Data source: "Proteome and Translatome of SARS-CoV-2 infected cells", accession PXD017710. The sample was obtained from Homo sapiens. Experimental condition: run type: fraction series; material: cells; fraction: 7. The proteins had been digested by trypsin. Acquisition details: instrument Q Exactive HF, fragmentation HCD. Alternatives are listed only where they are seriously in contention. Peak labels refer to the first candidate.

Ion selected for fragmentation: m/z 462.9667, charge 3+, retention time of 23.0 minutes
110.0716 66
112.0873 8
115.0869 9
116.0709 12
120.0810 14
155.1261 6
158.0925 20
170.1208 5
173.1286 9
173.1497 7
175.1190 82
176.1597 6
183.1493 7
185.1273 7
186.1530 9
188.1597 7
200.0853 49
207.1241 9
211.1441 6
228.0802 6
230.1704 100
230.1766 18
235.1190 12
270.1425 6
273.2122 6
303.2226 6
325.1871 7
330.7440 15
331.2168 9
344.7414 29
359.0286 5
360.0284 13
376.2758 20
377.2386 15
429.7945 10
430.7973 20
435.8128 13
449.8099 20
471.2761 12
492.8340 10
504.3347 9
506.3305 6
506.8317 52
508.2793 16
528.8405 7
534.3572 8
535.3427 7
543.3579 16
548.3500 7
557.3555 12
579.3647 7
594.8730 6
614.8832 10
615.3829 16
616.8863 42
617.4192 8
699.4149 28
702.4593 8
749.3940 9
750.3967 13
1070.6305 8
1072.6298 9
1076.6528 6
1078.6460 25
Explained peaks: y1 +R = 175.1190; y6 = 699.4149; y7++ +K(tmt) = 528.8405; b1 +(tmt)-T = 331.2168; b2++ +K(tmt) = 344.7414; b4++ +PL = 449.8099; b5++ +N = 506.8317; b6++ +T = 557.3555; y1-NH3 = 158.0925; b6-H2O++ = 548.3500; a1 = 303.2226; int PLN = 325.1871; imm. R-NH3 = 112.0873; intact tag = 230.1704
Rank 1: (tmt)-TK(tmt)PLNTVR
Match probability: 0.99
Other contenders: none
Mods: a TMT 6/10/11-plex tag on the N-terminus and a TMT 6/10/11-plex tag on K2 | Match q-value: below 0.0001 | Protein: Collagen alpha-1(XII) chain (COL12A1, Q99715) | Residues: 1841-1848 | Organism: Homo sapiens